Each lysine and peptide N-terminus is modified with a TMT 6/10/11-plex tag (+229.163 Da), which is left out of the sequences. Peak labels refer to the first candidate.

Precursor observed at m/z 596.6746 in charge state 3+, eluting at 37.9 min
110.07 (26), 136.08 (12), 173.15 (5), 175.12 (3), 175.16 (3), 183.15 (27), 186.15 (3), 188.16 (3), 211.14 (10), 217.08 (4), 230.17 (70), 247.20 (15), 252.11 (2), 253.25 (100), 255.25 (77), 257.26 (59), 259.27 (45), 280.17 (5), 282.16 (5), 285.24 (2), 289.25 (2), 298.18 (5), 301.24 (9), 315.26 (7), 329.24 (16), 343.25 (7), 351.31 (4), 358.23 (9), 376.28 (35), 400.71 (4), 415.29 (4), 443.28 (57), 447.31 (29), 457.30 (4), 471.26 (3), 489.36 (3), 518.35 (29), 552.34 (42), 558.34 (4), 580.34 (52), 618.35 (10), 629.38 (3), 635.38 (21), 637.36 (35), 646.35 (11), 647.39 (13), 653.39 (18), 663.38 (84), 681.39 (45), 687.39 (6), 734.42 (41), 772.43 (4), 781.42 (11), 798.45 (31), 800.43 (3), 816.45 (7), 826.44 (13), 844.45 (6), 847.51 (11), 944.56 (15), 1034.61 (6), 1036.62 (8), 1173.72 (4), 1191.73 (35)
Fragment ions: 663.38: b4-H2O, 230.17: tag ion, 443.28: b2, 580.34: b3, 681.39: b4, 552.34: a3, 734.42: y5, 376.28: y1, 518.35: y3, 447.31: y2, 183.15: int PL-CO, 110.07: Imm-H, 653.39: a4, 329.24: b1, 944.56: y7, 826.44: b5-H2O, 647.39: y4, 136.08: Imm-Y, 847.51: y6, 211.14: int PL, 301.24: a1, 816.45: a5, 844.45: b5, 298.18: int PLS, 280.17: int PLS-H2O, 282.16: b3-NH3^2, 217.08: int SE, 415.29: a2, 629.38: y4-H2O, 471.26: b6^2, 252.11: int NH
Putative peptide: VNHTYPLSEAAK [0.99]
Molecular formula: C75[13C]8H132N18[15N]2O23 | Theoretical neutral mass: 1786.9983 Da | Mass error: +2.0 ppm | Intensity explained: 56% | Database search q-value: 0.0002 | Taxon: Pisum sativum | Order taken from the database: none

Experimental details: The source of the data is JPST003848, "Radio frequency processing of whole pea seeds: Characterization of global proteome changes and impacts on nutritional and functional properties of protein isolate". This one is from Lathyrus oleraceus subsp. oleraceus. Sample details: material: seed protein isolate. Cleaved with trypsin. Instrument of acquisition: Q Exactive.